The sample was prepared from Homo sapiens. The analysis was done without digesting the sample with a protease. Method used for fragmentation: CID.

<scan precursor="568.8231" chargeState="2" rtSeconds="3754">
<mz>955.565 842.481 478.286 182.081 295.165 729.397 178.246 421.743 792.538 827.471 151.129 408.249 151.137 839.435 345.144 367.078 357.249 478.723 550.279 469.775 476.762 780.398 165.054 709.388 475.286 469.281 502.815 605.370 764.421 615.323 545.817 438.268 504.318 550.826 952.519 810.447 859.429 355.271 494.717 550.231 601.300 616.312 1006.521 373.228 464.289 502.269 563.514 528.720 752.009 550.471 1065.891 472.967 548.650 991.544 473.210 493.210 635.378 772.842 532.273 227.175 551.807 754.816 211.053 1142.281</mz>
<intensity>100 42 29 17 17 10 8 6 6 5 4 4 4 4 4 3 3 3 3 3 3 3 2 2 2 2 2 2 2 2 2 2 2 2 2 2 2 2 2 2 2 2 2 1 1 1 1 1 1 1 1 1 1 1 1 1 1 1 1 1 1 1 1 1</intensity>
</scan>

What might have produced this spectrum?
1) KLMENILLY (99%)

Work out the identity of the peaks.
182.081,y1
227.175,internal IL
295.165,y2
373.228,b3
408.249,y3
421.743,b7²⁺
469.281,b8-H2O²⁺
469.775,b8-NH3²⁺
478.286,b8²⁺
502.269,b4
616.312,b5
635.378,y5
729.397,b6
764.421,y6
842.481,b7
955.565,b8

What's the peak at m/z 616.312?
Assignment for m/z 616.312: b5, i.e. the first 5 residues (KLMEN), charge 1+.

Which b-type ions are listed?
b3, b4, b5, b6, b7 and b8.

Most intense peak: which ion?
The ion b8 gives the peak at m/z 955.565; it corresponds to the first 8 residues (KLMENILL), charge 1+.

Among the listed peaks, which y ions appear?
y1, y2, y3, y5 and y6.